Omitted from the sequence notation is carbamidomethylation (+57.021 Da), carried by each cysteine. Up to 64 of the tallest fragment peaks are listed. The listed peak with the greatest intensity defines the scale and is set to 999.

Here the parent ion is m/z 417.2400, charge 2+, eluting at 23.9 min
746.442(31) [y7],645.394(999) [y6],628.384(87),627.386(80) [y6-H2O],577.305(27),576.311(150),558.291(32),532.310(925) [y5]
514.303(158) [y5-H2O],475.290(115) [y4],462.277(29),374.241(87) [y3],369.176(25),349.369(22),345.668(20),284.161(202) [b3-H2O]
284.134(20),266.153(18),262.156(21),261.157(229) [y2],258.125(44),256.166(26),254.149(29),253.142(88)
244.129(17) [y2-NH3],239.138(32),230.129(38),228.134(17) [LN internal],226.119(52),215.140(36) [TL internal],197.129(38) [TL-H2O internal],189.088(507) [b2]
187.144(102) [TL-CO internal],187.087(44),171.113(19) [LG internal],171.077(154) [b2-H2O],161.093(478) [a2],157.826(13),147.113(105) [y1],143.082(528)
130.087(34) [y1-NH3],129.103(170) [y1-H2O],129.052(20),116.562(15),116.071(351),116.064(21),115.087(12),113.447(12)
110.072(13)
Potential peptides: {"STLGTLNK": "confident, 99%"}
Calculated monoisotopic mass: 832.4654 Da
Matched intensity: 72%
From protein: ATPase PAAT (PAAT, Q9H8K7)
Organism: Homo sapiens
Measured neutral mass: 832.465 Da
Order taken from the database: none

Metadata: organism=Homo sapiens. Fragmentation technique: HCD.